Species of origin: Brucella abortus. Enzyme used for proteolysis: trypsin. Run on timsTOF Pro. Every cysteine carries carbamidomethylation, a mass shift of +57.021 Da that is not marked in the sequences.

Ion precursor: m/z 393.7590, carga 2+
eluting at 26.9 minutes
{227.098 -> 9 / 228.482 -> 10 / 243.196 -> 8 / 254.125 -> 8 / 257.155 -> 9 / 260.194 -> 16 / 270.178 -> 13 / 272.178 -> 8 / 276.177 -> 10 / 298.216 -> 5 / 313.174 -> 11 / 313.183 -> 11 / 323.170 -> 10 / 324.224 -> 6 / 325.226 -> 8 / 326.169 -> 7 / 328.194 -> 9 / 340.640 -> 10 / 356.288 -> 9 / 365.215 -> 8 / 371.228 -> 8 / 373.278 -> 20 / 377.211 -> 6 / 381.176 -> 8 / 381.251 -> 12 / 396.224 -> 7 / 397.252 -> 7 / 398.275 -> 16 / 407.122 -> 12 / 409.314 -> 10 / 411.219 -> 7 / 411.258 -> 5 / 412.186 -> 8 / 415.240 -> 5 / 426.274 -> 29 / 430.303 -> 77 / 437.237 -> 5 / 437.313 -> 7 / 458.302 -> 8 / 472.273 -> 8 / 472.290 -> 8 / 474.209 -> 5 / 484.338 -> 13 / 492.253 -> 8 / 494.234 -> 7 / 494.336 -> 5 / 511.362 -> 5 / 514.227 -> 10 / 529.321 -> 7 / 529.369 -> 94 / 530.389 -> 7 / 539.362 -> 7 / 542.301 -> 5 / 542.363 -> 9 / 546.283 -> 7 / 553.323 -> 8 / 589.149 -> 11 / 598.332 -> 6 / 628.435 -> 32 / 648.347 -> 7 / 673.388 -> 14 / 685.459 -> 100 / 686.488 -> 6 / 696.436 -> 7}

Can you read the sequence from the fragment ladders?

A neutral mass of 785.503 Da follows from the precursor at m/z 393.7590 with charge 2+.

The y ions, taken from the C-terminus, build up from water plus a proton (19.018):
y2 260.194: +241.176 = a gap, perhaps K + L/I
y3 373.278: +113.084 = L/I
y4 430.303: +57.025 = G
y5 529.369: +99.066 = V
y6 628.435: +99.066 = V
y7 685.459: +57.024 = G
Subtracting the last y ion from MH+: 101.05 = T

Putting the steps together: TGVVGL<gap 241.176>. This is not a full sequence. Leu and Ile weigh the same, so both are written L.

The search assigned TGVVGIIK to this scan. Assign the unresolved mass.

241.176: IK, 241.179 by calculation
Its calculated mass is 785.501 Da, and the precursor gives 785.503.

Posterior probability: 0.99
Peaks accounted for: [(260.194, "y2"), (373.278, "y3"), (430.303, "y4"), (529.369, "y5"), (628.435, "y6"), (685.459, "y7"), (396.224, "b5-18"), (270.178, "internal-VGI"), (313.183, "internal-GVVG")]